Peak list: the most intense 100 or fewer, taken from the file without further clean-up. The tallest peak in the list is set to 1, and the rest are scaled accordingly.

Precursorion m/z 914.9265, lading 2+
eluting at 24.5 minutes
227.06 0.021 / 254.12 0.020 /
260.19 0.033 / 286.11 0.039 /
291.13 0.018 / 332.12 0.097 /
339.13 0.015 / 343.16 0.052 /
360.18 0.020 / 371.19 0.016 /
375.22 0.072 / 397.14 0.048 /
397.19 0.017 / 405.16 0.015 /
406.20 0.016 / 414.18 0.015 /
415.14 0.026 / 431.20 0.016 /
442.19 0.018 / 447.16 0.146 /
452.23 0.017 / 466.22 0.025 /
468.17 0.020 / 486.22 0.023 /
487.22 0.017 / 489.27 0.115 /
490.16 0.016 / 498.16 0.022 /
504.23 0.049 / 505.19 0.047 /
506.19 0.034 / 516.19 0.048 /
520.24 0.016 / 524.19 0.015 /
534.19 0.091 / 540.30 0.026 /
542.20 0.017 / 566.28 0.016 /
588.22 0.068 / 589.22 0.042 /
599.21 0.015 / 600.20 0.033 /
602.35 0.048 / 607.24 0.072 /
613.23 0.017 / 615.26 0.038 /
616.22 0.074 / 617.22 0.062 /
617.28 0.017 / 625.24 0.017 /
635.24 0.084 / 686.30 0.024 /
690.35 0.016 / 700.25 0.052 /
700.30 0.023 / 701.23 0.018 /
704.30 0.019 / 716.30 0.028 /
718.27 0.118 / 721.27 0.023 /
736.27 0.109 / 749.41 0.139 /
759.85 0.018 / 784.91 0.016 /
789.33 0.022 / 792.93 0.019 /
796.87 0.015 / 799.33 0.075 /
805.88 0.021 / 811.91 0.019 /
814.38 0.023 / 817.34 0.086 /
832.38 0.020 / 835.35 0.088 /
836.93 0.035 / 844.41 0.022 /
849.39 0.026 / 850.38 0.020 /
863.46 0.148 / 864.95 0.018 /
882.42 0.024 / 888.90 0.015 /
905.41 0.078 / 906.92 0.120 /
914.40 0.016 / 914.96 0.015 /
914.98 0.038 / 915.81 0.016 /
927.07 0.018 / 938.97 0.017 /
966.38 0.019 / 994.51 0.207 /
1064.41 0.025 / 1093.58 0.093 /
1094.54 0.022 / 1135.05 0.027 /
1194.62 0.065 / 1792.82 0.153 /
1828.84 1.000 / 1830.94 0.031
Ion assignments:
- 260.19: y2
- 332.12: b3
- 343.16: internal LND
- 375.22: y3
- 405.16: internal DSTT
- 447.16: b4
- 489.27: y4
- 506.19: a5
- 516.19: b5-18
- 534.19: b5
- 602.35: y5
- 607.24: a6
- 635.24: b6
- 718.27: b7-18
- 736.27: b7
- 749.41: y6
- 817.34: b8-18
- 835.35: b8
- 849.39: y15(2+)
- 863.46: y7
- 966.38: b9
- 994.51: y8
- 1093.58: y9
- 1194.62: y10
- 1828.84: prec
First choice: MAEDSTTVMNFLNDLK (very strong)
Modifications: none | Chemical formula: C77H125N19O28S2 | Calculated mass: 1827.8383 Da | Mass error: +0.1 ppm | Share of listed intensity explained: 58% | Residues the ladder does not order: A2-E3, L15-K16

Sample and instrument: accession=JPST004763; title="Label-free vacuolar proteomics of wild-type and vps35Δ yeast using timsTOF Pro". Source species: Saccharomyces cerevisiae. Experimental condition: strain: BY4741; material: isolated vacuoles; genotype: vps35 deletion; time: stationary phase. Proteolysis was carried out with trypsin. For these measurements the instrument was timsTOF Pro.